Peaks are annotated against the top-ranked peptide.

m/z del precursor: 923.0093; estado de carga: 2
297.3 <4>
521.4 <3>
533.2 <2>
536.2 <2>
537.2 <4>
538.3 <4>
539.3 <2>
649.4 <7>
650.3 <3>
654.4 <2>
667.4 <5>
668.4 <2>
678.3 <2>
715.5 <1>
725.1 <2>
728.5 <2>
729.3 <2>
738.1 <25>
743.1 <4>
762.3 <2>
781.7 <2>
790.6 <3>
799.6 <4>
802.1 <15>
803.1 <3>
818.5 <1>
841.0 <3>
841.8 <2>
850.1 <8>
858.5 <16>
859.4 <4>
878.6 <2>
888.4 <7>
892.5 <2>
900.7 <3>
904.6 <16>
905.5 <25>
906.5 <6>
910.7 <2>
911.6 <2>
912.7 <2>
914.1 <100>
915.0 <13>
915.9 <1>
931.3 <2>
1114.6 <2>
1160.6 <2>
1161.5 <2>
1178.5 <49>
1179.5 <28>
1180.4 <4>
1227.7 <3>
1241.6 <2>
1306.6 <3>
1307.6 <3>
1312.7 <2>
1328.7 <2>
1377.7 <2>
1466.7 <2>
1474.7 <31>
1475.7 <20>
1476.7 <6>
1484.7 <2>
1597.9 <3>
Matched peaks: [(533.2, "y5"), (1178.5, "y11"), (1306.6, "y12 +K"), (1474.7, "y14 +PA"), (738.1, "y14 2+"), (802.1, "y15 2+ +K"), (858.5, "y16 2+ +L"), (667.4, "b6"), (1241.6, "b11"), (1312.7, "b12 +A"), (1484.7, "b14 +TA"), (1597.9, "b15 +L"), (1161.5, "y11-NH3"), (521.4, "b5-H2O"), (649.4, "b6-H2O"), (914.1, "prec-H2O 2+"), (668.4, "b6 isotope"), (1179.5, "y11 isotope"), (1307.6, "y12 isotope"), (1475.7, "y14 isotope")]
Leading candidate: ELKPAKPYGEQATALTK [very strong, 99%]
Calculated monoisotopic mass: 1844.0044 Da
Precursor mass error: -0.2 ppm
Explained intensity: 65%
Bond coverage: 9 of 16
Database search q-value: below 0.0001

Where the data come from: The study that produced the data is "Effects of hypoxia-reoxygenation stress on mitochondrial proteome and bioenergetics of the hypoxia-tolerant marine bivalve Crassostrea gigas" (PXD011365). Sample source (organism): Magallana gigas. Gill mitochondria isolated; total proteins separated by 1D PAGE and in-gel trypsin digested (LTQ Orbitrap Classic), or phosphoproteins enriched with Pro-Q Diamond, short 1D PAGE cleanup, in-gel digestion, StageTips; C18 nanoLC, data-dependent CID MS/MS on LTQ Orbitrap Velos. Experimental condition: material: gill mitochondria; extract: phosphoprotein-enriched mitochondrial proteins. Digested with trypsin. The fragment scans are low resolution (about ±0.5 m/z).